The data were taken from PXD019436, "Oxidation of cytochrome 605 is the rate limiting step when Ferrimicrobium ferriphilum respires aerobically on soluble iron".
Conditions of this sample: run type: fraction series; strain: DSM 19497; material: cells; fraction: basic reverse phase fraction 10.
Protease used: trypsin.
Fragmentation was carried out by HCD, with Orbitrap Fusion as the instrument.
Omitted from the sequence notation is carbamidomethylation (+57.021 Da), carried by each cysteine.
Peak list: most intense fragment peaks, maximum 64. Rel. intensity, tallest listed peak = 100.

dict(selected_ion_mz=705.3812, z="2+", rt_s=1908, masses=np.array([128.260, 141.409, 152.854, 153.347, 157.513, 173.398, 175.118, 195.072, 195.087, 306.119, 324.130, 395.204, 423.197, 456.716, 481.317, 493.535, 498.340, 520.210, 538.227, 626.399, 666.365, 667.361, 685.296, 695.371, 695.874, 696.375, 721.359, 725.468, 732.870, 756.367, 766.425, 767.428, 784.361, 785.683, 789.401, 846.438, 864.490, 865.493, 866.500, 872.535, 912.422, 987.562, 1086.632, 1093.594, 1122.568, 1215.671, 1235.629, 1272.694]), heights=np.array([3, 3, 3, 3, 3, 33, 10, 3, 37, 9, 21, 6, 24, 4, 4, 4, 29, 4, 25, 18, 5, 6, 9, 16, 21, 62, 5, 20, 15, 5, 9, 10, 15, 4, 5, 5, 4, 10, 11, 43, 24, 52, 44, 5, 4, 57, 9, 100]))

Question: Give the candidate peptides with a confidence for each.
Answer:
- HGEVDFVQPLLR | 99%

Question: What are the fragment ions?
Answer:
y1 175.118
y4 498.340
y5 626.399
y6 725.468
y7 872.535
y8 987.562
y9 1086.632
y10 1215.671
y11 1272.694
b2 195.087
b3 324.130
b4 423.197
b5 538.227
b6 685.296
b7 784.361
b8 912.422
b8++ 456.716
b10 1122.568
b11 1235.629
y4-NH3 481.317
b3-H2O 306.119
b5-H2O 520.210
a4 395.204
a7 756.367
precursor-H2O++ 696.375

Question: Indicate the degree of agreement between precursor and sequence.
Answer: The calculated m/z comes out at 705.3804, for an error of +1.1 ppm.

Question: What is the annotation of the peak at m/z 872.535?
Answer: m/z 872.535 represents y7, namely the last 7 residues (FVQPLLR), charge 1+.